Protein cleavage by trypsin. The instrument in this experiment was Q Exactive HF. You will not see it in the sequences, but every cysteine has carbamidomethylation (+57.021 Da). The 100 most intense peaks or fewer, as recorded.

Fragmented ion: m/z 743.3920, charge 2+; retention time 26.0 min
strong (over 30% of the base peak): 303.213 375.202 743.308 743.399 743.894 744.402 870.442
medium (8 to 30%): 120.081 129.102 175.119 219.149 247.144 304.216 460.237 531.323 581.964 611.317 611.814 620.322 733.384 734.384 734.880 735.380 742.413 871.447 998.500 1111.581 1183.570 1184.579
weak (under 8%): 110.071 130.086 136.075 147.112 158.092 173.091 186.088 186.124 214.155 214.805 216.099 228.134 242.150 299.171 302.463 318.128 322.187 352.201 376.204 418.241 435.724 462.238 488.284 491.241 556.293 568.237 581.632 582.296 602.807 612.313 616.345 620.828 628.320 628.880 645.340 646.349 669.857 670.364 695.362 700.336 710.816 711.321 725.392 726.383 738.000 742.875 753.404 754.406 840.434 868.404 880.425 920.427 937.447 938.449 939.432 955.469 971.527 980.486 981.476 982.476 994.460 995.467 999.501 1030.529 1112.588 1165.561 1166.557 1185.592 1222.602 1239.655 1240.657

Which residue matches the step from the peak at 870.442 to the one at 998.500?
Difference 128.058, in line with glutamine (Q) (residue mass 128.059).

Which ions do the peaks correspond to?
  110.071 imm(H)
  120.081 imm(F)
  158.092 y1-NH3
  175.119 y1
  214.155 internal-QL-CO
  219.149 a2
  228.134 internal-VQ
  242.150 internal-QL
  247.144 b2
  303.213 y2
  304.216 y2 iso1
  375.202 b3
  376.204 b3 iso1
  418.241 y3
  435.724 y7++
  488.284 b4
  491.241 y8-NH3++
  531.323 y4
  556.293 y9++
  611.317 y10-H2O++
  611.814 y10-NH3++
  612.313 y10-NH3++ iso1
  616.345 b5
  620.322 y10++
  620.828 y10++ iso1
  646.349 y5
  669.857 y11++
  670.364 y11++ iso1
  733.384 y6
  734.384 y6 iso1
  753.404 b6
  754.406 b6 iso1
  840.434 b7
  870.442 y7
  871.447 y7 iso1
  937.447 b8-H2O
  938.449 b8-H2O iso1
  955.469 b8
  980.486 y8-H2O
  981.476 y8-NH3
  982.476 y8-NH3 iso1
  998.500 y8
  999.501 y8 iso1
  1111.581 y9
  1112.588 y9 iso1
  1165.561 b10-H2O
  1166.557 b10-H2O iso1
  1183.570 b10
  1184.579 b10 iso1
  1185.592 b10 iso2
  1222.602 y10-NH3

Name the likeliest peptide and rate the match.
FVQLQHSDIDKR
Estimated probability: 99%
Runners-up: none in contention

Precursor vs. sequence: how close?
The theoretical m/z is 743.3941, which gives an error of -2.8 ppm.

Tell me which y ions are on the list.
y1, y2, y3, y4, y5, y6, y7, y8, y9, y10 and y11.

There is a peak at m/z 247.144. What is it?
That's b2 at m/z 247.144, in other words the first 2 residues (FV), charge 1+.